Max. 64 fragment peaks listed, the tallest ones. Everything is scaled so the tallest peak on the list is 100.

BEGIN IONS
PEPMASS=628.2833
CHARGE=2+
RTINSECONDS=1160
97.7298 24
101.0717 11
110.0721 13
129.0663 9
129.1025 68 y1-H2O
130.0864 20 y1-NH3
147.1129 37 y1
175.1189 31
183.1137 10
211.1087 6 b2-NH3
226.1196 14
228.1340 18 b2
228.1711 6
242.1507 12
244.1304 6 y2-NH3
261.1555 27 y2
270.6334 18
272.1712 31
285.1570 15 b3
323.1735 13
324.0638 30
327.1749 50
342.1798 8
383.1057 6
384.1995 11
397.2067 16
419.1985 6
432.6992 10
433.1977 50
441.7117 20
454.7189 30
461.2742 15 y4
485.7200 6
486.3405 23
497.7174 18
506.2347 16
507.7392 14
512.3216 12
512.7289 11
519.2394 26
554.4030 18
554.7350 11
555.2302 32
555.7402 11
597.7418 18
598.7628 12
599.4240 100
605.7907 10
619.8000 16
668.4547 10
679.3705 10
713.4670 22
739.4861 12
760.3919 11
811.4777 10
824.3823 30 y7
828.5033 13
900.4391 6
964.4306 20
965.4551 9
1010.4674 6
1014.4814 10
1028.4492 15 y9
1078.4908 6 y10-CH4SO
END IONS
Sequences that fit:
1. INGM[Oxidation]SM[Oxidation]ETVNK | 90%
Modifications: oxidation on M4 and oxidation on M6 | Chemical formula: C49H86N14O20S2 | Theoretical neutral mass: 1254.5584 Da | Share of listed intensity explained: 22%

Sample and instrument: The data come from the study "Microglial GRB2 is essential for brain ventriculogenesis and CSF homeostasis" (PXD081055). Sample organism: Mus musculus. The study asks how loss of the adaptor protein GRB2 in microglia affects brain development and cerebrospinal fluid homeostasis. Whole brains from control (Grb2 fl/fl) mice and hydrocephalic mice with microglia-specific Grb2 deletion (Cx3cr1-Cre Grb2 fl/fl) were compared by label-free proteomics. Sample details: material: whole brain; genotype: wild type (Grb2 fl/fl control). Enzymatic digestion was performed using trypsin. Note that the data were acquired on Q Exactive Plus with HCD fragmentation.